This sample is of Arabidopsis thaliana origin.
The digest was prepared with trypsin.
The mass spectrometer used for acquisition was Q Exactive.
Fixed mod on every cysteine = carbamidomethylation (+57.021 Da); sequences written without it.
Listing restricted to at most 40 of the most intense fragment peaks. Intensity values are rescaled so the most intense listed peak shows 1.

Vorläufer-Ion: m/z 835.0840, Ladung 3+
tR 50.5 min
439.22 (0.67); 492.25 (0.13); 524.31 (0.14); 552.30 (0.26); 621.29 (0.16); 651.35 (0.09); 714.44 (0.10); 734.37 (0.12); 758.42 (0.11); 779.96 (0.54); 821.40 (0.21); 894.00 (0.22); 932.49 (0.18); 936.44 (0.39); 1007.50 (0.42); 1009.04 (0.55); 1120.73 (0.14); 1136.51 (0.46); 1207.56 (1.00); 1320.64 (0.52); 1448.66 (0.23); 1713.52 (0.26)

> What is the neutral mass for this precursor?
Subtract 1.00728 from the m/z and multiply the result by 3: 2502.230 Da.

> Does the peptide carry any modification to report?
Yes, it is modified: cyclisation to pyroglutamate on the N-terminus and oxidation on M9.

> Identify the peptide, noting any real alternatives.
[Gln->pyro-Glu]-QLVDIVGSM[Oxidation]LQIAEADSLEESTR (very high, 99%)

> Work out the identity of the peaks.
b4+	439.22
y4+	492.25
a5+	524.31
b5+	552.30
y5+	621.29
y6+	734.37
y7+	821.40
y8+	936.44
y10+	1136.51
y11+	1207.56
y12+	1320.64
y13+	1448.66

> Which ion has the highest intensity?
m/z 1207.56: y11+, the last 11 residues (AEADSLEESTR), charge 1+.

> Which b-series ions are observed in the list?
b4 and b5.

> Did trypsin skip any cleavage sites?
It has none.